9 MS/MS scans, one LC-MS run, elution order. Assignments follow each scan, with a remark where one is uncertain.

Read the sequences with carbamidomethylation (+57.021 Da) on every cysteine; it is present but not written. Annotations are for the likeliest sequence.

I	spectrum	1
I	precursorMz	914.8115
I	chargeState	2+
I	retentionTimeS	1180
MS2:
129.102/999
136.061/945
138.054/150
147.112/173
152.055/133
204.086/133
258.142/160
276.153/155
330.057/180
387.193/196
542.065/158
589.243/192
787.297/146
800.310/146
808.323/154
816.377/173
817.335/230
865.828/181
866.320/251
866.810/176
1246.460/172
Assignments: [(147.112, "y(1) +K"), (276.153, "y(2) +E"), (387.193, "b(4)"), (129.102, "y(1)-H2O"), (258.142, "y(2)-H2O"), (589.243, "y(5)-H3PO4"), (865.828, "precursor-H3PO4^2")]
Rank 1: SGKNS[Phospho]QEDSEDS[Phospho]EEK
Confidence: unlikely
Other candidates: SGKNSQEDS[Phospho]EDS[Phospho]EEK (unlikely); SGKNS[Phospho]QEDS[Phospho]EDSEEK (unlikely); S[Phospho]GKNSQEDSEDS[Phospho]EEK (unlikely)

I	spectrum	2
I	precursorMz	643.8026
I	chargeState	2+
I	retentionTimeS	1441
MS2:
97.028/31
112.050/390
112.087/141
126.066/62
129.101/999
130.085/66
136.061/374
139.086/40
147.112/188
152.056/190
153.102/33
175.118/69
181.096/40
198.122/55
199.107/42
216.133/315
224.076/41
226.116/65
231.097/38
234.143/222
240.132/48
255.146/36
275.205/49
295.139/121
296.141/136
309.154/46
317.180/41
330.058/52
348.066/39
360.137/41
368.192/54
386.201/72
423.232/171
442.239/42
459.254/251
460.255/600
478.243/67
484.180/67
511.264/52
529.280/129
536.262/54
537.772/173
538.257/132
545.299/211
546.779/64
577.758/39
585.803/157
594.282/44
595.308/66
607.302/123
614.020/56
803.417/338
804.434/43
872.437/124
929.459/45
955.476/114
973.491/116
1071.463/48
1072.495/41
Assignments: [(147.112, "y(1) +K"), (234.143, "y(2) +S"), (536.262, "y(6)"), (607.302, "y(7) +A"), (803.417, "y(9) +PV"), (1071.463, "y(11) +TS[Phospho]"), (216.133, "b(2) +SK"), (317.180, "b(3) +T"), (484.180, "b(4) +S[Phospho]"), (129.101, "y(1)-H2O"), (130.085, "y(1)-NH3"), (872.437, "y(10)-H3PO4"), (973.491, "y(11)-H3PO4"), (198.122, "b(2)-H2O"), (199.107, "b(2)-NH3"), (386.201, "b(4)-H3PO4"), (955.476, "b(11)-H3PO4"), (478.243, "b(11)-H3PO4^2")]
Rank 1: SKTS[Phospho]PVASGSASK
Confidence: confident
Precursor mass error: -0.7 ppm

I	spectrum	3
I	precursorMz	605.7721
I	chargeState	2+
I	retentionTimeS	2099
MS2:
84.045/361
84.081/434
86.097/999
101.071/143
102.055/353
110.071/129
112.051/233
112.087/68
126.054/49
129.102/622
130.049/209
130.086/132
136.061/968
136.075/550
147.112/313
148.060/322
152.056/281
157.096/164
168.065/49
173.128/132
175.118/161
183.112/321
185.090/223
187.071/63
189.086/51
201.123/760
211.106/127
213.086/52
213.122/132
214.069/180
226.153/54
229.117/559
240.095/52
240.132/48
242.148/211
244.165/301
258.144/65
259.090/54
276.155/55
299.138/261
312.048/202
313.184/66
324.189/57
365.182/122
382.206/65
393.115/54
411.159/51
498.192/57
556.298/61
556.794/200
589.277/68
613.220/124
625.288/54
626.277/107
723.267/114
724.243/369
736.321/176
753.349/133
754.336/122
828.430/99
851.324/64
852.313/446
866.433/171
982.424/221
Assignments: [(147.112, "y(1) +K"), (244.165, "y(2) +P"), (411.159, "y(3) +S[Phospho]"), (498.192, "y(4) +S"), (613.220, "y(5) +D"), (982.424, "y(8) +IQQ"), (229.117, "b(2) +EV"), (129.102, "y(1)-H2O"), (130.086, "y(1)-NH3"), (226.153, "y(2)-H2O"), (313.184, "y(3)-H3PO4"), (723.267, "y(6)-H2O"), (724.243, "y(6)-NH3"), (851.324, "y(7)-H2O"), (852.313, "y(7)-NH3"), (211.106, "b(2)-H2O"), (324.189, "b(3)-H2O"), (102.055, "a(1)"), (201.123, "a(2)"), (84.045, "imm. E-H2O"), (84.081, "imm. K-NH3"), (86.097, "imm. L/I"), (101.071, "imm. Q")]
Rank 1: EVIQQDSS[Phospho]PK
Confidence: confident
Precursor mass error: +1.5 ppm

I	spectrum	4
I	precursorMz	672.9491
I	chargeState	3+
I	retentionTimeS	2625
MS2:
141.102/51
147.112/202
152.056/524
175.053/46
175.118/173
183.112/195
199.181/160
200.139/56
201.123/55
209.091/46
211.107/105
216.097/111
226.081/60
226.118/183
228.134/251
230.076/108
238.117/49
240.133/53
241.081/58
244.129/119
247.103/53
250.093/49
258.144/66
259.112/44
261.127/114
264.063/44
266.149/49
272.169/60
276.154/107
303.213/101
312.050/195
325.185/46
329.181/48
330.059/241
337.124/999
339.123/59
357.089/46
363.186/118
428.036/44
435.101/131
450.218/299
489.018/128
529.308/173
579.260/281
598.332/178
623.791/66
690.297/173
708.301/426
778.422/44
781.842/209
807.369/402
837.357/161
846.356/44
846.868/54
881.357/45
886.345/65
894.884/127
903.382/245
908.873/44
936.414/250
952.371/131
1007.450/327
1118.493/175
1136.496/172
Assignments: [(147.112, "y(1) +K"), (276.154, "y(2) +E"), (363.186, "y(3) +S"), (450.218, "y(4) +S"), (579.260, "y(5) +E"), (708.301, "y(6) +E"), (807.369, "y(7) +V"), (936.414, "y(8) +E"), (1007.450, "y(9) +A"), (1136.496, "y(10) +E"), (952.371, "y(16)^2"), (228.134, "b(2) +IN"), (258.144, "y(2)-H2O"), (690.297, "y(6)-H2O"), (623.791, "y(11)-H2O^2"), (781.842, "y(14)-H3PO4^2"), (846.356, "y(15)-H3PO4^2"), (886.345, "y(15)-H2O^2"), (903.382, "y(16)-H3PO4^2"), (211.107, "b(2)-NH3"), (200.139, "a(2)"), (329.181, "a(3)"), (244.129, "int(DK)")]
Rank 1: INENS[Phospho]DKEAEVEESSEK
Confidence: confident
Precursor mass error: +2.3 ppm

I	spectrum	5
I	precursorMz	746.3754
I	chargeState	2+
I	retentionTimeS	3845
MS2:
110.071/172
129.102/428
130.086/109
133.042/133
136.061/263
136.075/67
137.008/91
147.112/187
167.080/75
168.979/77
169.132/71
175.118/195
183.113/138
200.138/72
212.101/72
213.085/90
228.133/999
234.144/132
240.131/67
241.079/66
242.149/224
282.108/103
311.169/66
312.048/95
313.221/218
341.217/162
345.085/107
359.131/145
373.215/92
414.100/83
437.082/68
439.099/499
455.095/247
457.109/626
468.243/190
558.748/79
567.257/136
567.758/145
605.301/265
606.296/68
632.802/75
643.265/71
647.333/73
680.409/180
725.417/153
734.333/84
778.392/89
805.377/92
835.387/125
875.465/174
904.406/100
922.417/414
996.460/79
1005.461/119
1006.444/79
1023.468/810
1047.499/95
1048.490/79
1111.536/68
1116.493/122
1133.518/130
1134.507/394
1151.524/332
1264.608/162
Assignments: [(147.112, "y(1) +K"), (234.144, "y(2) +S"), (468.243, "y(4) +SF"), (605.301, "y(5) +H"), (734.333, "y(6) +E"), (835.387, "y(7) +T"), (922.417, "y(8) +S"), (1023.468, "y(9) +T"), (1151.524, "y(10) +Q"), (1264.608, "y(11) +I"), (632.802, "y(11)^2"), (228.133, "b(3) +AGV"), (341.217, "b(4) +I"), (1111.536, "b(11)"), (129.102, "y(1)-H2O"), (130.086, "y(1)-NH3"), (904.406, "y(8)-H2O"), (1005.461, "y(9)-H2O"), (1006.444, "y(9)-NH3"), (1133.518, "y(10)-H2O"), (1134.507, "y(10)-NH3"), (567.257, "y(10)-H2O^2"), (567.758, "y(10)-NH3^2"), (200.138, "a(3)"), (313.221, "a(4)"), (242.149, "int(IQ)"), (110.071, "imm. H")]
Rank 1: AGVIQTSTEHSFSK
Confidence: confident
Precursor mass error: -0.2 ppm

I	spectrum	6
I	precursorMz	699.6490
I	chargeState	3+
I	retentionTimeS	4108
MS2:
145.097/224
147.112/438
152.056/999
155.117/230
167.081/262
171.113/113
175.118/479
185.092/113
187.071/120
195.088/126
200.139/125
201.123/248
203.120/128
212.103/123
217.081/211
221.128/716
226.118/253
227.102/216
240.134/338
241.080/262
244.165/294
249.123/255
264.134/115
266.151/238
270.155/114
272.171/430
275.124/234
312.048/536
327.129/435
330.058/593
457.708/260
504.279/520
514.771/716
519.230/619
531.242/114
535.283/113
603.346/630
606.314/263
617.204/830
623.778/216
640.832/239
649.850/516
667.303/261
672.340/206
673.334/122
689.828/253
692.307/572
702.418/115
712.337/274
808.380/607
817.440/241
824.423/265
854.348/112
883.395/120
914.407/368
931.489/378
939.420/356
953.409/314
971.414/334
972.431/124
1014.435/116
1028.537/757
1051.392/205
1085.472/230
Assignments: [(147.112, "y(1) +K"), (504.279, "y(5)"), (603.346, "y(6) +V"), (702.418, "y(7) +V"), (817.440, "y(8) +D"), (931.489, "y(9) +N"), (1028.537, "y(10) +P"), (514.771, "y(10)^2"), (249.123, "b(2) +TF"), (971.414, "b(10)-H3PO4"), (1051.392, "b(10)-H2O"), (221.128, "a(2)"), (327.129, "int(PND)")]
Rank 1: TFS[Phospho]DSAHGSVPNDVVGKGDK
Confidence: unlikely
Other candidates: TFSDS[Phospho]AHGSVPNDVVGKGDK (unlikely); TFSDSAHGS[Phospho]VPNDVVGKGDK (unlikely); T[Phospho]FSDSAHGSVPNDVVGKGDK (unlikely)

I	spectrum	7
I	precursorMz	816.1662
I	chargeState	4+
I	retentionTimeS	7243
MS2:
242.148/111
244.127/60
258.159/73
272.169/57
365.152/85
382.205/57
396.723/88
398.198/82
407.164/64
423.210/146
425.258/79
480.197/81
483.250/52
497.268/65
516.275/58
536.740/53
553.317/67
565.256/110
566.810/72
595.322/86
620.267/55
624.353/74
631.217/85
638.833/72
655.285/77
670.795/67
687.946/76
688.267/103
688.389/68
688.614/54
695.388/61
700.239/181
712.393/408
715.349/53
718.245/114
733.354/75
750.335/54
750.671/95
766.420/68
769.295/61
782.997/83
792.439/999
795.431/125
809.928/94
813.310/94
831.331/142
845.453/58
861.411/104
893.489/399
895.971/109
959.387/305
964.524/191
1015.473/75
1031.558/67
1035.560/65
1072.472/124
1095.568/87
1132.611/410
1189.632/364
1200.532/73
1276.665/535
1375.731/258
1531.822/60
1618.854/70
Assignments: [(425.258, "y(3) +HLR"), (553.317, "y(4) +Q"), (624.353, "y(5) +A"), (695.388, "y(6) +A"), (792.439, "y(7) +P"), (396.723, "y(7)^2"), (893.489, "y(8) +T"), (964.524, "y(9) +A"), (1035.560, "y(10) +A"), (1132.611, "y(11) +P"), (566.810, "y(11)^2"), (1189.632, "y(12) +G"), (595.322, "y(12)^2"), (1276.665, "y(13) +S"), (638.833, "y(13)^2"), (1375.731, "y(14) +V"), (1531.822, "y(16) +GV"), (766.420, "y(16)^2"), (1618.854, "y(17) +S"), (809.928, "y(17)^2"), (845.453, "y(18)^2 +A"), (895.971, "y(19)^2 +T"), (1031.558, "y(22)^2 +GTL"), (1095.568, "y(24)^2 +GA"), (631.217, "b(6)"), (718.245, "b(7) +S"), (831.331, "b(8) +L"), (959.387, "b(9) +Q"), (480.197, "b(9)^2"), (1072.472, "b(10) +L"), (536.740, "b(10)^2"), (565.256, "b(11)^2 +G"), (1200.532, "b(12) +A"), (365.152, "b(4)-H3PO4"), (620.267, "b(7)-H3PO4"), (700.239, "b(7)-H2O"), (733.354, "b(8)-H3PO4"), (407.164, "b(8)-H2O^2"), (861.411, "b(9)-H3PO4"), (670.795, "b(14)-H2O^2"), (242.148, "int(LQ)"), (244.127, "int(SGV)"), (497.268, "int(PASLQ)")]
Rank 1: AHSS[Phospho]PASLQLGAGTLTASGVVSGPAATPAAQHLR
Confidence: likely
Other candidates: AHS[Phospho]SPASLQLGAGTLTASGVVSGPAATPAAQHLR (unlikely)

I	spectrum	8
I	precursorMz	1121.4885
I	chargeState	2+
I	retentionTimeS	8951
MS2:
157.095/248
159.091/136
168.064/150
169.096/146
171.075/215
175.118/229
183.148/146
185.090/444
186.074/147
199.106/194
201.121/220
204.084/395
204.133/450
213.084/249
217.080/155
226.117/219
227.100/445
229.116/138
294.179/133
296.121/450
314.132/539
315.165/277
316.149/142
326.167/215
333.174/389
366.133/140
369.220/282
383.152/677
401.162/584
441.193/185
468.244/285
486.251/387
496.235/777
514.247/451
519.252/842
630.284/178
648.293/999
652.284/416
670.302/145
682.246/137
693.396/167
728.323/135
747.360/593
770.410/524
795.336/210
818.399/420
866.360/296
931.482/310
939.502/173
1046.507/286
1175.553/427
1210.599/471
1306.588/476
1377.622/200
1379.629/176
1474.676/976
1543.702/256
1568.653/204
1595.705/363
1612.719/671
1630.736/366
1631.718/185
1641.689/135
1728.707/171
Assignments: [(204.133, "y(2) +GK"), (333.174, "y(3) +E"), (519.252, "y(4) +W"), (648.293, "y(5) +E"), (747.360, "y(6) +V"), (818.399, "y(7) +A"), (931.482, "y(8) +L"), (1046.507, "y(9) +D"), (1175.553, "y(10) +E"), (1306.588, "y(11) +M"), (1377.622, "y(12) +A"), (1474.676, "y(13) +P"), (1728.707, "y(15) +SS[Phospho]"), (185.090, "b(2) +SP"), (314.132, "b(3) +E"), (401.162, "b(4) +S"), (514.247, "b(5) +L"), (315.165, "y(3)-H2O"), (316.149, "y(3)-NH3"), (630.284, "y(5)-H2O"), (1543.702, "y(14)-H3PO4"), (1630.736, "y(15)-H3PO4"), (296.121, "b(3)-H2O"), (383.152, "b(4)-H2O"), (496.235, "b(5)-H2O"), (670.302, "b(7)-H3PO4"), (157.095, "a(2)"), (486.251, "a(5)"), (169.096, "int(PA)"), (199.106, "int(PE-CO)"), (201.121, "int(SL)"), (217.080, "int(ES)"), (227.100, "int(PE)"), (229.116, "int(DL)"), (159.091, "imm. W")]
Rank 1: SPESLSS[Phospho]PAMEDLAVEWEGK
Confidence: confident
Precursor mass error: +3.4 ppm

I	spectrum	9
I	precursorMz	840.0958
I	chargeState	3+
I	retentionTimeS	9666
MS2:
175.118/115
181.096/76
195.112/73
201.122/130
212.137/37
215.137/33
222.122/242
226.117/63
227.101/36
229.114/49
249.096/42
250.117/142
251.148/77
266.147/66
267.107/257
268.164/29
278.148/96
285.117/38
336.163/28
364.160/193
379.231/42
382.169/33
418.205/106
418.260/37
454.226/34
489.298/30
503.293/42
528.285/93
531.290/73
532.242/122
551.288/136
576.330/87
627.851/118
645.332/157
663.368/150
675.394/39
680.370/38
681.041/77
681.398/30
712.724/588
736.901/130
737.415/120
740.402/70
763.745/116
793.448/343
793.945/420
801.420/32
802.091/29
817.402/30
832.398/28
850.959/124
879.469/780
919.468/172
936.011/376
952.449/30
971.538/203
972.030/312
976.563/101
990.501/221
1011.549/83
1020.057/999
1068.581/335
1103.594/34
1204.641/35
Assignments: [(175.118, "y(1) +R"), (528.285, "y(5)"), (627.851, "y(12)^2"), (663.368, "y(13)^2 +A"), (736.901, "y(14)^2 +F"), (793.448, "y(15)^2 +L"), (850.959, "y(16)^2 +D"), (879.469, "y(17)^2 +G"), (936.011, "y(18)^2 +L"), (971.538, "y(19)^2 +A"), (1020.057, "y(20)^2 +P"), (1068.581, "y(21)^2 +P"), (976.563, "y(9)-NH3"), (1011.549, "y(20)-NH3^2"), (285.117, "b(4)-H3PO4"), (382.169, "b(5)-H3PO4"), (195.112, "int(PP)"), (201.122, "int(DL-CO)"), (226.117, "int(PAG)"), (229.114, "int(DL)"), (266.147, "int(PPA)"), (379.231, "int(PPAL)"), (454.226, "int(PALGD)"), (793.945, "y(15)^2 M+1")]
Rank 1: GGST[Phospho]PPALGDLFAGGFPVLRPAGQR
Confidence: likely
Other candidates: GGS[Phospho]TPPALGDLFAGGFPVLRPAGQR (unlikely)

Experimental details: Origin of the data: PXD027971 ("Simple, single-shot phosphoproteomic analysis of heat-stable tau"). The study's record names Macaca mulatta and Rattus norvegicus. Protease for the digest: trypsin. The instrument was Q Exactive.